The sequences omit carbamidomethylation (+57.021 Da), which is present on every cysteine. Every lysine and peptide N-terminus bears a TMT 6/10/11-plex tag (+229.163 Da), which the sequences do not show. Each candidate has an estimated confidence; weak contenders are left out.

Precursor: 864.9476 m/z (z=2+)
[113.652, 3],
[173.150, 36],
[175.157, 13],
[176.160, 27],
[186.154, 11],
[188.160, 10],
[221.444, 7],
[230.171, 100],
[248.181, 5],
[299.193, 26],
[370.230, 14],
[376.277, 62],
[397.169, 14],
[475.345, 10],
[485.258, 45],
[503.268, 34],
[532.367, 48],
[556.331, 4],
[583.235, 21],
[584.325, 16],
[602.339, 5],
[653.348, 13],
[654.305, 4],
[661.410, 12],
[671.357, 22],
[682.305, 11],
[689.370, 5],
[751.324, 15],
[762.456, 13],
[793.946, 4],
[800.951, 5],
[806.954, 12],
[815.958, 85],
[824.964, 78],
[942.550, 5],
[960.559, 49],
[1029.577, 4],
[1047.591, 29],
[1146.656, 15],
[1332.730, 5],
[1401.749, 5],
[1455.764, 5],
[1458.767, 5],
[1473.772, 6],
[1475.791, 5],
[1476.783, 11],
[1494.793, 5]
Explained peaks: y1 at 376.28; y2 at 475.35; y3 at 532.37; y4 at 661.41; y5 at 762.46; y7 at 960.56; y8 at 1047.59; y9 at 1146.66; y11 at 1332.73; b1 at 397.17; b3 at 583.24; b4 at 682.31; y7-H2O at 942.55; y8-H2O at 1029.58; b2-H3PO4 at 370.23; b3-H3PO4 at 485.26; b4-H3PO4 at 584.33; b5-H3PO4 at 671.36; b5-H2O at 751.32; a4 at 654.31; precursor-H3PO4++ at 815.96; intact tag at 230.17
Top hit: S(ph)ADVSPTTEGVK, 99%
Modifications: phosphorylation on S1
Chemical formula: C65[13C]8H124N15[15N]2O28P
Calculated monoisotopic mass: 1727.8748 Da
Precursor error: +3.4 ppm
Matched intensity: 64%

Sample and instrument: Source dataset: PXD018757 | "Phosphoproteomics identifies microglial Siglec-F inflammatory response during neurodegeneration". The sample was obtained from Mus musculus. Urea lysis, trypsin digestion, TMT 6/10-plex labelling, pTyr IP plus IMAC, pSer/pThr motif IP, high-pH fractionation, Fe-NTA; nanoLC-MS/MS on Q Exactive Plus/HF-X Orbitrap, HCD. The sample: method: TMT labelled, phosphopeptide enrichment, LC-MS/MS. Enzyme: trypsin. Frag. method: HCD.